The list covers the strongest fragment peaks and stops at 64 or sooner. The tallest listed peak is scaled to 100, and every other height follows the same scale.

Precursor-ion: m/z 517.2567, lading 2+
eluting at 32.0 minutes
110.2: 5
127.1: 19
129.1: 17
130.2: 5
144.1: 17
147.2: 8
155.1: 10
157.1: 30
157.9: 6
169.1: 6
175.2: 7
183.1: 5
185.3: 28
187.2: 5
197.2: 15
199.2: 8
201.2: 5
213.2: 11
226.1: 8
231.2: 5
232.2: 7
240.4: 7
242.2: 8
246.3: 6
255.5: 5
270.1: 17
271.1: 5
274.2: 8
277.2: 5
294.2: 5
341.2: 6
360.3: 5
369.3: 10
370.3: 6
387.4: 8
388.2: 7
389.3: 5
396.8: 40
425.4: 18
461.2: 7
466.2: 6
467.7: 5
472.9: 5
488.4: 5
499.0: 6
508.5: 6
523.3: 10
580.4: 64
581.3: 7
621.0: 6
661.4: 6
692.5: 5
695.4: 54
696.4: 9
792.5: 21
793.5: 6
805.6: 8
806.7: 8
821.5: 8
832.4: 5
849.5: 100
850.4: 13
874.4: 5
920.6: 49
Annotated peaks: 175.2 (y1 +R); 246.3 (y2 +A); 360.3 (y3 +N); 523.3 (y4 +Y); 580.4 (y5 +G); 695.4 (y6 +D); 792.5 (y7 +P); 396.8 (y7++); 849.5 (y8 +G); 425.4 (y8++); 920.6 (y9 +A); 185.3 (b2 +IA); 242.2 (b3 +G); 832.4 (y8-NH3); 157.1 (a2 or y1-H2O); 581.3 (y5 iso1); 696.4 (y6 iso1); 793.5 (y7 iso1); 850.4 (y8 iso1)
Peptide candidates:
- IAGPDGYNAR (0.99)
Precursor error: -0.0 ppm
Intensity explained: 59%
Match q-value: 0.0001
Source protein: Uncharacterized protein (DR_0831, Q9RW38)
Taxon: Deinococcus radiodurans
Precursor neutral mass: 1032.499 Da

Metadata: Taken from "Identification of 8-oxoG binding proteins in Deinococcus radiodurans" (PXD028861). Sample source (organism): Deinococcus radiodurans R1 = ATCC 13939 = DSM 20539. Experimental condition: strain: R1 (ATCC 13939); material: whole-cell lysate; genotype: wild type; treatment: 8-oxoG-modified RNA bait; medium: TGY; time: harvested at OD600 0.8; extract: RNA affinity pull-down eluate. enzyme=trypsin. The peptide ions were fragmented by HCD. Fragment m/z values are accurate only to about 0.5.